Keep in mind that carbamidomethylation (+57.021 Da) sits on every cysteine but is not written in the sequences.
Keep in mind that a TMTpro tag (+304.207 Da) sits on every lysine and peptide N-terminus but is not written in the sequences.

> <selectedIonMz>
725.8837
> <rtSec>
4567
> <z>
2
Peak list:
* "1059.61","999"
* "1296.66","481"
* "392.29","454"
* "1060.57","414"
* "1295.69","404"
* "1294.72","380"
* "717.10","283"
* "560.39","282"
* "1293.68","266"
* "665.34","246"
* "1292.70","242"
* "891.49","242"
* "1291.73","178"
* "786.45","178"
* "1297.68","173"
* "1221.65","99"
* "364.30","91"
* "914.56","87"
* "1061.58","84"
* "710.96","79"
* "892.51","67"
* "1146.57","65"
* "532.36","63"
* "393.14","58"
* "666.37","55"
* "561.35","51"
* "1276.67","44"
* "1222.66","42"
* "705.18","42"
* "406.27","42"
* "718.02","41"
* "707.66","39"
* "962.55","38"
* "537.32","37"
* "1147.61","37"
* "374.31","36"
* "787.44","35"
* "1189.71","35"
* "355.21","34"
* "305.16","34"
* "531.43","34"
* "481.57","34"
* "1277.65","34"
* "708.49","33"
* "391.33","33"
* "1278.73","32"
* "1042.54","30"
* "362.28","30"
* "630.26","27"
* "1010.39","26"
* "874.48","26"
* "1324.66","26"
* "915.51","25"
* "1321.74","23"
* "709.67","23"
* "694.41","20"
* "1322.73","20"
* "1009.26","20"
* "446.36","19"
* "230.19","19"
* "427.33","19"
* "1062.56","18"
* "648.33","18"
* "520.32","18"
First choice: SPAPEQFQSR 0.99
Chemical formula: C57[13C]7H100N16[15N]2O20; Monoisotopic mass: 1449.7537 Da; Mass error: -0.6 ppm; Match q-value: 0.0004; Precursor neutral mass: 1449.753 Da
Interpreted peaks:
- 537.32: y4
- 665.34: y5
- 891.49: y7
- 962.55: y8
- 1059.61: y9
- 392.29: b1
- 560.39: b3
- 786.45: b5
- 914.56: b6
- 1189.71: b8
- 1276.67: b9
- 520.32: y4-NH3
- 648.33: y5-NH3
- 874.48: y7-NH3
- 1042.54: y9-NH3
- 364.30: a1
- 532.36: a3
- 717.10: p-H2O++
- 393.14: b1 isotope
- 561.35: b3 isotope
- 666.37: y5 isotope
- 787.44: b5 isotope
- 892.51: y7 isotope
- 915.51: b6 isotope
- 1060.57: y9 isotope
- 1277.65: b9 isotope

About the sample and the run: Species of origin: Homo sapiens. Recorded for this sample: strain: HEK293A; material: cells; extract: streptavidin pulldown of biotinylated proteins; multiplexed conditions: Galphaq(Q209L)-TurboID, Galphaq(wild type)-TurboID, TurboID-CaaX control. Proteolysis: trypsin. Tandem mass spectra were obtained on Orbitrap Fusion by means of CID fragmentation. MS2 resolution: low (0.5 m/z tolerance).